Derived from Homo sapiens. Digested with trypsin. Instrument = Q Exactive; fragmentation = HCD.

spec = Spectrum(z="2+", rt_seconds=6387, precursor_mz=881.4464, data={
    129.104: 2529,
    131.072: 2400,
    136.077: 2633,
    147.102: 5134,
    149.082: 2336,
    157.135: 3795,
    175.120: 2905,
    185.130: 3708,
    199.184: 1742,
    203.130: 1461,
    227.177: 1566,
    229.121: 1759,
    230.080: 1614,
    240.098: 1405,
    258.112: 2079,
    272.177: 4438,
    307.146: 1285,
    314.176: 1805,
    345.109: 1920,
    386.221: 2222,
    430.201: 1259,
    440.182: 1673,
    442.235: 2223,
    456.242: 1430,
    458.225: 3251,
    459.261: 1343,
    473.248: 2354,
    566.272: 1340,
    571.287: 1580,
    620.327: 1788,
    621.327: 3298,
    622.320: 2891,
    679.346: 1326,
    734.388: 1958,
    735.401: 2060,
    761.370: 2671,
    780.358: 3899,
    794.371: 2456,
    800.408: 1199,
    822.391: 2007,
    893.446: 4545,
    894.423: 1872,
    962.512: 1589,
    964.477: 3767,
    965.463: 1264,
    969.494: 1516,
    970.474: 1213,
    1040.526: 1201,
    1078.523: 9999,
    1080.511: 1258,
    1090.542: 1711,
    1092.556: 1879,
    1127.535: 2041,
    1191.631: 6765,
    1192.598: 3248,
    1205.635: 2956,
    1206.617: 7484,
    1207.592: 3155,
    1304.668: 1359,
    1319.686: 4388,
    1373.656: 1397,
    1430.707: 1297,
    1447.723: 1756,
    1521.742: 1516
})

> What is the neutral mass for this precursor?
1760.878 Da = 2 × (m/z − 1.00728).

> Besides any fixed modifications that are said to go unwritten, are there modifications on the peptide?
Yes, specifically carbamidomethylation on C11.

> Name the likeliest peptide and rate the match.
LDGGDIINALC[Carbamidomethyl]FSPNR
Estimated confidence: 0.99

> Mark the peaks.
m/z 175.120: y1
m/z 386.221: y3
m/z 473.248: y4
m/z 620.327: y5
m/z 780.358: y6
m/z 893.446: y7
m/z 964.477: y8
m/z 1078.523: y9
m/z 1191.631: y10
m/z 1304.668: y11
m/z 229.121: b2
m/z 571.287: b6
m/z 440.182: b5-H2O
m/z 230.080: internal-DGG
m/z 345.109: internal-DGGD

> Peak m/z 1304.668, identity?
It is y11 at m/z 1304.668: the last 11 residues (IINALCFSPNR), charge 1+.

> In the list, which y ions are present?
y1, y3, y4, y5, y6, y7, y8, y9, y10 and y11.